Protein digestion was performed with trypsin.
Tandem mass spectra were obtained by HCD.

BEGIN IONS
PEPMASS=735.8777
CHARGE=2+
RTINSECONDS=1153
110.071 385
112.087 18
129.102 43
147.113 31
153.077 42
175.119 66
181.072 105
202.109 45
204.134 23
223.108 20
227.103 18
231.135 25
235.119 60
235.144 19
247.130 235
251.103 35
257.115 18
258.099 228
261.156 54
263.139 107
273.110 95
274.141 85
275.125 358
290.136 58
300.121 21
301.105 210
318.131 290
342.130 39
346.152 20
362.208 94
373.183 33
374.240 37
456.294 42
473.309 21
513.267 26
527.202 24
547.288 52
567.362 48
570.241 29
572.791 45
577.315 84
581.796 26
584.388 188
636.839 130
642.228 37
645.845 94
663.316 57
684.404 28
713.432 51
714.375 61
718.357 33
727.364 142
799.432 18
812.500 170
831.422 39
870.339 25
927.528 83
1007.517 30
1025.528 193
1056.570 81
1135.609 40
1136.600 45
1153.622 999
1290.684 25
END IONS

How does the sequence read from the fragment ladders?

Precursor neutral mass is 1469.741 Da (m/z 735.8777, charge state 2+).

y ladder (C-terminus first), start = water + proton (19.018):
y1 147.113: +128.095 = K
y 584.388: +437.275 = a stretch that the mass alone does not identify
y 713.432: +129.044 = E
y 812.500: +99.068 = V
y 927.528: +115.028 = D
y 1056.570: +129.042 = E
y 1153.622: +97.052 = P
y 1290.684: +137.062 = H
From: last y ion; to: whole peptide (MH+); difference: 180.06 = H with the terminal +43.01

b series, read from the N-terminus, beginning at a proton (1.007):
b1 181.072: +180.065 = H with the terminal +43.01
b2 318.131: +137.059 = H

These steps get as far as (+43.01)-HHPEDVE{437.275}K, leaving the gaps open.

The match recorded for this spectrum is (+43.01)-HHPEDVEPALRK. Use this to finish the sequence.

PALR weighs 437.275, for the gap of 437.275.
Calculated mass 1469.738 Da; observed 1469.741 Da.

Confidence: 0.99
Fragment assignments:
ion	m/z
Imm-H	110.071
Imm-R-NH3	112.087
y1-H2O	129.102
y1	147.113
a1	153.077
b1	181.072
PE internal	227.103
HP internal	235.119
a2	290.136
b2-H2O	300.121
b2	318.131
PED internal	342.130
y5-NH3	567.362
PEDVE internal	570.241
y10++	577.315
y5	584.388
y11-H2O++	636.839
y11++	645.845
y6	713.432
precursor-NH3++	727.364
y7	812.500
y8	927.528
y9	1056.570
y10-H2O	1135.609
y10-NH3	1136.600
y10	1153.622
y11	1290.684